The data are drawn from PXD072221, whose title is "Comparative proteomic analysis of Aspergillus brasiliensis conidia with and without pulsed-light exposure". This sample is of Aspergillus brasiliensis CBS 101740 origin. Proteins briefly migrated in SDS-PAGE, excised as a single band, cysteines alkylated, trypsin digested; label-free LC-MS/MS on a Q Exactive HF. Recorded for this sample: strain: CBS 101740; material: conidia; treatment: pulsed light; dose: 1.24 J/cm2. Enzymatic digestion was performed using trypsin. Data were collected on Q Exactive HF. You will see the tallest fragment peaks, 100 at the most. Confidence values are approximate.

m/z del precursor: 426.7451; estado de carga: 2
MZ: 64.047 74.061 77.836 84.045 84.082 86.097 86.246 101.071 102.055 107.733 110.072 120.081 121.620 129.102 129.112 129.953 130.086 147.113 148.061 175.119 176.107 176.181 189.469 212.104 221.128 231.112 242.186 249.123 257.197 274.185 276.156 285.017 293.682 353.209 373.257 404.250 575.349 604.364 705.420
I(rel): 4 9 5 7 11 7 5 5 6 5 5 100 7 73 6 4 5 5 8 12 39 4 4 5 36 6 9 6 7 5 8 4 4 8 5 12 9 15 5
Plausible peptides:
1) FTSLKKE: 95%
Modified residues: none
Calculated mass: 851.4753 Da
Error: +0.4 ppm
Matched intensity: 55%
Cleavages seen: 5 of 6
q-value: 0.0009
From protein: Thioredoxin domain-containing protein (ASPBRDRAFT_44112, A0A1L9UHR9)
Protein positions: 216-222
Taxon: Aspergillus brasiliensis
Neutral mass: 851.476 Da
Matched peaks:
  120.08 Imm-F
  221.13 a2
  604.36 y5
  404.25 y3
  84.08 Imm-K-NH3
  74.06 Imm-T
  242.19 internal LK
  276.16 y2
  148.06 y1
  353.21 y6++
  86.10 Imm-L/I
  84.05 Imm-E-H2O
  257.20 internal KK
  231.11 b2-H2O
  249.12 b2
  102.06 Imm-E
  705.42 b6
  293.68 y5-H2O++